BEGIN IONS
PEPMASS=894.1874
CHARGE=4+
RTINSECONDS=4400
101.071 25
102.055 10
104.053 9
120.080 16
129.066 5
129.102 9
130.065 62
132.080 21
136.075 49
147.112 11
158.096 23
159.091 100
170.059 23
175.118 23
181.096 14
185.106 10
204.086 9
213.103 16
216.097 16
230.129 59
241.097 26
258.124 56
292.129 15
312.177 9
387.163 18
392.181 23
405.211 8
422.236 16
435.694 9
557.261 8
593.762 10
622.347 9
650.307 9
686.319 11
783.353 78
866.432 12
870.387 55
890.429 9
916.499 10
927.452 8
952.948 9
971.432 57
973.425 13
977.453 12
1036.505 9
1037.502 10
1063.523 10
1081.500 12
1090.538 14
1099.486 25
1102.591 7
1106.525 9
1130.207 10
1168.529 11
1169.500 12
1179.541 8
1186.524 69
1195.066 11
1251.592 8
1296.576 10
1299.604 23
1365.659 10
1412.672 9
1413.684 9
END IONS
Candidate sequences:
#1 WAEGAESLEVLAERESLYQLLSQTSPENMHR | very high, 99%
PTMs: none | Chemical formula: C154H241N43O53S | Monoisotopic mass: 3572.7206 Da | Error: -0.0 ppm | Share of listed intensity explained: 67% | Bond coverage: 15 of 30 | Protein: [F-actin]-monooxygenase MICAL1 (MICAL1, Q8TDZ2) | Organism: Homo sapiens | Measured neutral mass: 3572.720 Da
Identified fragments:
  175.118 y1+
  312.177 y2+
  557.261 y4+
  783.353 y6+
  392.181 y6++
  870.387 y7+
  435.694 y7++
  971.432 y8+
  1099.486 y9+
  1186.524 y10+
  593.762 y10++
  1299.604 y11+
  650.307 y11++
  1412.672 y12+
  1195.066 y20++
  1365.659 y23++
  258.124 b2+
  387.163 b3+
  973.425 b9+
  1081.500 y9-H2O+
  1168.529 y10-H2O+
  1169.500 y10-NH3+
  1413.684 y24-NH3++
  927.452 b17-NH3++
  230.129 a2+
  129.066 internal GA
  216.097 internal SQ
  292.129 internal YQ
  405.211 internal LYQ
  101.071 imm(Q)
  102.055 imm(E)
  104.053 imm(M)
  136.075 imm(Y)
  159.091 imm(W)

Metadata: Sample from Homo sapiens. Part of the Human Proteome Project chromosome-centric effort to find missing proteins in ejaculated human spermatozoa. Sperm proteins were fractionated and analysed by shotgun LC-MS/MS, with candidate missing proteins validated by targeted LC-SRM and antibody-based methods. Sample conditions: material: ejaculated spermatozoa. Proteolysis was carried out with trypsin. The spectra were recorded with HCD fragmentation.